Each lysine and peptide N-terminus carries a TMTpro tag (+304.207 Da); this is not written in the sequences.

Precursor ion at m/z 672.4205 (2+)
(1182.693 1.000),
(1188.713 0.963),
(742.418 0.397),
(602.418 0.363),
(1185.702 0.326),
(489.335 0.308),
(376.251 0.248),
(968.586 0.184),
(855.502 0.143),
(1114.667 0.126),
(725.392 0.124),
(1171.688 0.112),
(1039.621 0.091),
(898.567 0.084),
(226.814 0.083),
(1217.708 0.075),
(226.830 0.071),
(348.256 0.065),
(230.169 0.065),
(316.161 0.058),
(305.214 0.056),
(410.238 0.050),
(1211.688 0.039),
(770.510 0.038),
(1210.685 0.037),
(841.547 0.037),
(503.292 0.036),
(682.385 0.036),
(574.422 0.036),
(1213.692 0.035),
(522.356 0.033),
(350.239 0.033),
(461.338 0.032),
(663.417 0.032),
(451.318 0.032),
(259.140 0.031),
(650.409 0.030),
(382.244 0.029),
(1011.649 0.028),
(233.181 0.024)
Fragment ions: 503.292 = y5 | 742.418 = y8 | 855.502 = y9 | 968.586 = y10 | 376.251 = b1 | 489.335 = b2 | 602.418 = b3 | 770.510 = b5 | 841.547 = b6 | 898.567 = b7 | 1011.649 = b8 | 259.140 = y2-NH3 | 316.161 = y3-NH3 | 725.392 = y8-NH3 | 348.256 = a1 | 461.338 = a2 | 574.422 = a3 | 663.417 = prec-H2O++ | 410.238 = internal PAAGL | 305.214 = tag ion
Peptide call: AIIPAAGLGTR
Match probability: 0.99
Modified residues: only the fixed ones
Theoretical neutral mass: 1342.8257 Da
Precursor mass error: +0.5 ppm
Intensity explained: 42%
Bond coverage: 7 of 10
Taxon: Bdellovibrio bacteriovorus

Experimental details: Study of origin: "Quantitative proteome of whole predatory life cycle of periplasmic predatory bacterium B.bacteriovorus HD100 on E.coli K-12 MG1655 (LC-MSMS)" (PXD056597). Sample species: Bdellovibrio bacteriovorus HD100. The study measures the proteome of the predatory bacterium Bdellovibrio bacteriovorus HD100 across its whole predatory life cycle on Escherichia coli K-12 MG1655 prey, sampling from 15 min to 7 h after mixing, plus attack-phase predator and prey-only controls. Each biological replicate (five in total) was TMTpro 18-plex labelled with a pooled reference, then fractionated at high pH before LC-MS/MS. Conditions of this sample: strain: HD100 and K-12 MG1655; material: cell pellet; genotype: wild type; medium: Ca/HEPES buffer. Proteolytic enzyme: trypsin. Analysis was carried out on Orbitrap Fusion Lumos.